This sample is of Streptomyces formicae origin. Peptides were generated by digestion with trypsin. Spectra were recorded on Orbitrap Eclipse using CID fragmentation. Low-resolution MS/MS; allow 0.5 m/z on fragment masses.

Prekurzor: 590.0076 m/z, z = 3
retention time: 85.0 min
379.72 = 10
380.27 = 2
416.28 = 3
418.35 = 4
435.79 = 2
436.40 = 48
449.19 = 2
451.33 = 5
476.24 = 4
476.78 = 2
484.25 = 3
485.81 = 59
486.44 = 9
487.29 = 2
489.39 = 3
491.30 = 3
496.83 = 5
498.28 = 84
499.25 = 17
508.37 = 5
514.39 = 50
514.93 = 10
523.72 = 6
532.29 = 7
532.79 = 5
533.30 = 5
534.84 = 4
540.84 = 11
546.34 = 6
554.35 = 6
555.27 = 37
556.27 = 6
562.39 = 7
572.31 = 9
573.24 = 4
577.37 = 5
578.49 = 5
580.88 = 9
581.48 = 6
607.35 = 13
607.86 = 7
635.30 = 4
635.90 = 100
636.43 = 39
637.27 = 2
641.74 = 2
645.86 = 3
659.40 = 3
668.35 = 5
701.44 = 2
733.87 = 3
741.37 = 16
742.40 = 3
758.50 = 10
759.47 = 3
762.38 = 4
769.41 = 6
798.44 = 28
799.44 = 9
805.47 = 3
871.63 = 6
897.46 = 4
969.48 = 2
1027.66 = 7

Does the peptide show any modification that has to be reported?
Yes. To report: a TMTpro tag on the N-terminus.

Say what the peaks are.
| m/z | ion |
|---|---|
| 498.28 | y4 |
| 555.27 | y5 |
| 741.37 | y6 |
| 798.44 | y7 |
| 897.46 | y8 |
| 659.40 | b4 |
| 758.50 | b5 |
| 379.72 | b5++ |
| 871.63 | b6 |
| 436.40 | b6++ |
| 485.81 | b7++ |
| 1027.66 | b8 |
| 514.39 | b8++ |
| 607.35 | b9++ |
| 635.90 | b10++ |
| 499.25 | y4 13C |
| 556.27 | y5 13C |
| 742.40 | y6 13C |
| 759.47 | b5 13C |
| 799.44 | y7 13C |

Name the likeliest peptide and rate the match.
(tmtpro)-GTPVVLVGWGPPER - 99%

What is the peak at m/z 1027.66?
m/z 1027.66 is labelled b8, which refers to the first 8 residues (GTPVVLVG), charge 1+.

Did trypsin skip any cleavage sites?
Count: 0.

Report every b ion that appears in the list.
b4, b5, b6, b7, b8, b9 and b10.